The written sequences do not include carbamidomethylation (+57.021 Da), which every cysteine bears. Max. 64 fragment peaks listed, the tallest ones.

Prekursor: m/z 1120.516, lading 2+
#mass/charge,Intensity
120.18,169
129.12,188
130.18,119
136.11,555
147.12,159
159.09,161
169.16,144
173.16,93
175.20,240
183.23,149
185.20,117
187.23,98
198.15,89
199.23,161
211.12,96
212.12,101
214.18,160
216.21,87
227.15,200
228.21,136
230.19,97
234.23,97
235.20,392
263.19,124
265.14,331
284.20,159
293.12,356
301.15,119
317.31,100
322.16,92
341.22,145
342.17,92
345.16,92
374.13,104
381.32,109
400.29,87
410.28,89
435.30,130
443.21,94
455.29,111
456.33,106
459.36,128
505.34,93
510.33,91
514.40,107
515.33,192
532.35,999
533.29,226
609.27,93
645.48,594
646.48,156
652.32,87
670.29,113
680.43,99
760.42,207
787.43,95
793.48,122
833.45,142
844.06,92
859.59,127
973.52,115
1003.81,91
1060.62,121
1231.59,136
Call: YEFDPEGGNGNSNVDIPLFR - 99%
Bonds covered: 12 of 19
Measured neutral mass: 2239.017 Da
Order not fixed by the main ion series: Y1-E2, F3-P5, E6-N9, G10-N11
Identified fragments: 175.20 is y1+ | 322.16 is y2+ | 435.30 is y3+ | 532.35 is y4+ | 645.48 is y5+ | 760.42 is y6+ | 859.59 is y7+ | 973.52 is y8+ | 1060.62 is y9+ | 1231.59 is y11+ | 293.12 is b2+ | 652.32 is b5+ | 514.40 is y4-H2O+ | 515.33 is y4-NH3+ | 265.14 is a2+ | 120.18 is F immonium | 533.29 is y4+ 13C | 646.48 is y5+ 13C

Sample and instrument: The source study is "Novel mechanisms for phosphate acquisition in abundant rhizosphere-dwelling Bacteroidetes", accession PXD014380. Sample: Flavobacterium sp. 316. Sample conditions: strain: DSM2064 (UW101); treatment: phosphate deplete; dose: 50 µM KH2PO4; medium: Minimal A medium with glucose. Digestion enzyme: trypsin. MS used: Orbitrap Fusion ETD. Fragments were measured at unit resolution, so match them within 0.5 m/z.